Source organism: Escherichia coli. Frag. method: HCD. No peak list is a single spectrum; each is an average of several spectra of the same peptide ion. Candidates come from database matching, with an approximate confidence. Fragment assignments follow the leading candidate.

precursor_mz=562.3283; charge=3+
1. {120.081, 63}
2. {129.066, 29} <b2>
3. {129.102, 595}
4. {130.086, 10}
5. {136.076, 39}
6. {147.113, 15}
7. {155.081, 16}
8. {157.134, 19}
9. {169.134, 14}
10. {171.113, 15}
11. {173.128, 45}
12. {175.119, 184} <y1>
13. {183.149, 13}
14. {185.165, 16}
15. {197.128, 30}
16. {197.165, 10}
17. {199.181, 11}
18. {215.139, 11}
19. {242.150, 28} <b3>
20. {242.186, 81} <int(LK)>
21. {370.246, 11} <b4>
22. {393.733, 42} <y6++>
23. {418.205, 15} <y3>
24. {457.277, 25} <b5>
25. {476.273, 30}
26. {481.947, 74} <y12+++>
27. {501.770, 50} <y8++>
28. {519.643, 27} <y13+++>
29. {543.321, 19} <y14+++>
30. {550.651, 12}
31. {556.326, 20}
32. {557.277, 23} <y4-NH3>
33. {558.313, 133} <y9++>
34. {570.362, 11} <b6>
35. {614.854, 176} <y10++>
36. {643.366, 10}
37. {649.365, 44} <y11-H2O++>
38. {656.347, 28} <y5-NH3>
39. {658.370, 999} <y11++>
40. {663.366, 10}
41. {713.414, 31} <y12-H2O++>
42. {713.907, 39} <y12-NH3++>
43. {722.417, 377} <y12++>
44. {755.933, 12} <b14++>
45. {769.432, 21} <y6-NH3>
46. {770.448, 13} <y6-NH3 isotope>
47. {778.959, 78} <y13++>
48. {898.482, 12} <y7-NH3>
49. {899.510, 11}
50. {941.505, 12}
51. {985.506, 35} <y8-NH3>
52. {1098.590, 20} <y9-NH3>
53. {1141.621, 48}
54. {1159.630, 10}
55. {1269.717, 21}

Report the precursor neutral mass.
Using (m/z − 1.00728) × 3, the mass is 1683.963 Da.

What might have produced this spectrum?
1. GALKSILSELVRQDR (99%)